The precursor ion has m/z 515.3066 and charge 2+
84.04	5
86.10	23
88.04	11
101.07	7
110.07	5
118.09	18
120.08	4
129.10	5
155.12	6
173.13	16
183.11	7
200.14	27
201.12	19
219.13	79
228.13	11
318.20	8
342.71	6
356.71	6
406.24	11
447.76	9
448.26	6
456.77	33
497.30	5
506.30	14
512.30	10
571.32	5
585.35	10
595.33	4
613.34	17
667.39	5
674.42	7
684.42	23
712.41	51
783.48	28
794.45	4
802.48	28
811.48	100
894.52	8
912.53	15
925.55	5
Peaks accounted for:
m/z 118.09: y1
m/z 219.13: y2
m/z 318.20: y3
m/z 674.42: y6
m/z 802.48: y7
m/z 228.13: b2
m/z 512.30: b4
m/z 613.34: b5
m/z 712.41: b6
m/z 356.71: b6++
m/z 811.48: b7
m/z 406.24: b7++
m/z 912.53: b8
m/z 456.77: b8++
m/z 201.12: y2-H2O
m/z 595.33: b5-H2O
m/z 794.45: b7-NH3
m/z 894.52: b8-H2O
m/z 447.76: b8-H2O++
m/z 448.26: b8-NH3++
m/z 200.14: a2
m/z 585.35: a5
m/z 684.42: a6
m/z 783.48: a7
m/z 506.30: precursor-H2O++
m/z 84.04: Imm-Q-NH3
m/z 86.10: Imm-L/I
m/z 101.07: Imm-Q
Peptide: NLQRTVVTV - firm
Monoisotopic mass: 1028.5978 Da
Explained intensity: 88%
Bonds covered: 7 of 8
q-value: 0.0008
Protein match: Histone-lysine N-methyltransferase 2A (KMT2A, Q03164)
Residues: 2265-2273
Species: Homo sapiens
Precursor neutral mass: 1028.599 Da
Residues the ladder does not order: N1-L2

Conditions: Species of origin: Homo sapiens. A protease was not used on the sample before the peptides were measured. Fragmentation was carried out by HCD, with Orbitrap Fusion as the instrument.